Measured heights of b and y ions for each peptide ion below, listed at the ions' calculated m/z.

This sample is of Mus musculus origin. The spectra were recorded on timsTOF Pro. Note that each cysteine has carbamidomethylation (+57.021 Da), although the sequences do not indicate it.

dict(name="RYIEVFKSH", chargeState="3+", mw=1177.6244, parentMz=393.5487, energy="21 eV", peakList=[(309.1739, 62, "y5²⁺"), (320.1717, 41, "b2"), (371.2037, 100, "y3"), (433.2558, 37, "b3"), (512.2847, 38, "b8²⁺"), (518.2722, 59, "y4"), (562.2984, 91, "b4"), (617.3406, 35, "y5"), (661.3668, 32, "b5"), (746.3832, 13, "y6"), (808.4352, 28, "b6")])

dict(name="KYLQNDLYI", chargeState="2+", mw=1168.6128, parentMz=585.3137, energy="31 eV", peakList=[(295.1652, 24, "y2"), (405.2496, 29, "b3"), (533.3082, 39, "b4"), (637.3192, 13, "y5"), (647.3511, 32, "b5"), (762.3781, 94, "b6"), (765.3777, 24, "y6"), (875.4622, 100, "b7"), (878.4618, 29, "y7"), (1038.5255, 69, "b8")])

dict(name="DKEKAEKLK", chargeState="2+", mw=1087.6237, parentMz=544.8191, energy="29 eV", peakList=[(373.1718, 94, "b3"), (388.2918, 94, "y3"), (572.3038, 100, "b5"), (588.3715, 77, "y5"), (701.3464, 98, "b6"), (716.4665, 17, "y6"), (829.4414, 79, "b7"), (845.5091, 92, "y7"), (942.5255, 45, "b8")])

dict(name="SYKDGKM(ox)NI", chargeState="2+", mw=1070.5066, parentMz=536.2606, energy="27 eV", peakList=[(379.1976, 22, "b3"), (393.1802, 23, "y3"), (494.2245, 28, "b4"), (521.2752, 27, "y4"), (551.2460, 19, "b5"), (578.2966, 59, "y5"), (679.3409, 73, "b6"), (693.3236, 100, "y6"), (821.4186, 92, "y7"), (826.3763, 44, "b7"), (940.4193, 25, "b8"), (984.4819, 17, "y8")])

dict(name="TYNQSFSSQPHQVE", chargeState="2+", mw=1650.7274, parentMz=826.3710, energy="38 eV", peakList=[(375.1874, 72, "y3"), (379.1612, 47, "b3"), (507.2198, 56, "b4"), (512.2463, 36, "y4"), (594.2518, 100, "b5"), (609.2991, 77, "y5"), (737.3577, 79, "y6"), (741.3203, 34, "b6"), (824.3897, 60, "y7"), (828.3522, 57, "b7"), (911.4218, 48, "y8"), (915.3843, 52, "b8"), (1043.4429, 38, "b9"), (1058.4901, 49, "y9")])

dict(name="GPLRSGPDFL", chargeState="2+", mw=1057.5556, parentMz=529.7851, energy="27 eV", peakList=[(394.1973, 61, "y3"), (424.2667, 58, "b4"), (491.2500, 39, "y4"), (511.2987, 36, "b5"), (548.2715, 58, "y5"), (568.3202, 26, "b6"), (635.3035, 15, "y6"), (780.3999, 100, "b8"), (927.4683, 25, "b9")])

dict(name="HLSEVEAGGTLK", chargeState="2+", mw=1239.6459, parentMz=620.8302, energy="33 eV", peakList=[(361.2445, 100, "y3"), (467.2249, 96, "b4"), (546.3246, 62, "y6"), (566.2933, 85, "b5"), (675.3672, 12, "y7"), (695.3359, 42, "b6"), (766.3730, 28, "b7"), (774.4356, 26, "y8"), (903.4782, 64, "y9"), (981.4636, 40, "b10"), (990.5102, 78, "y10"), (1094.5476, 72, "b11"), (1103.5942, 75, "y11")])

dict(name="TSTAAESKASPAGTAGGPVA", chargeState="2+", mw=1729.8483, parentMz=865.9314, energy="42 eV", peakList=[(400.2191, 71, "y5"), (471.2562, 67, "y6"), (561.2515, 92, "b6"), (572.3038, 85, "y7"), (629.3253, 100, "y8"), (797.4152, 64, "y10"), (847.4156, 99, "b9"), (884.4472, 56, "y11"), (934.4476, 79, "b10"), (955.4843, 44, "y12"), (1031.5004, 34, "b11"), (1083.5793, 14, "y13"), (1102.5375, 96, "b12")])

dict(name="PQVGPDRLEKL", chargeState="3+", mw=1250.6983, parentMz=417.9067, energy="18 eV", peakList=[(325.1870, 54, "b3"), (329.7159, 73, "y5²⁺"), (382.2085, 37, "b4"), (389.2395, 51, "y3"), (435.7558, 67, "y7²⁺"), (464.2665, 49, "y8²⁺"), (479.2613, 53, "b5"), (496.7616, 60, "b9²⁺"), (502.3235, 47, "y4"), (513.8007, 100, "y9²⁺"), (560.8091, 66, "b10²⁺"), (577.8300, 78, "y10²⁺"), (594.2882, 44, "b6"), (658.4246, 34, "y5"), (750.3893, 58, "b7"), (773.4516, 34, "y6"), (870.5043, 56, "y7"), (927.5258, 20, "y8")])

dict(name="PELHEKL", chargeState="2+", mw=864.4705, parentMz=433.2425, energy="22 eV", peakList=[(340.1867, 25, "b3"), (389.2395, 51, "y3"), (477.2456, 47, "b4"), (526.2984, 93, "y4"), (606.2882, 89, "b5"), (639.3824, 100, "y5"), (734.3832, 36, "b6"), (768.4250, 81, "y6")])

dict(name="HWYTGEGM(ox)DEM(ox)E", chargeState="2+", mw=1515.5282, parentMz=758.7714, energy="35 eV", peakList=[(295.0958, 100, "y2"), (324.1455, 45, "b2"), (424.1384, 59, "y3"), (487.2088, 85, "b3"), (539.1653, 20, "y4"), (588.2565, 51, "b4"), (645.2780, 35, "b5"), (686.2007, 34, "y5"), (743.2222, 36, "y6"), (774.3206, 46, "b6"), (831.3420, 69, "b7"), (872.2648, 54, "y7"), (929.2863, 52, "y8"), (978.3774, 61, "b8"), (1030.3340, 46, "y9"), (1093.4044, 44, "b9")])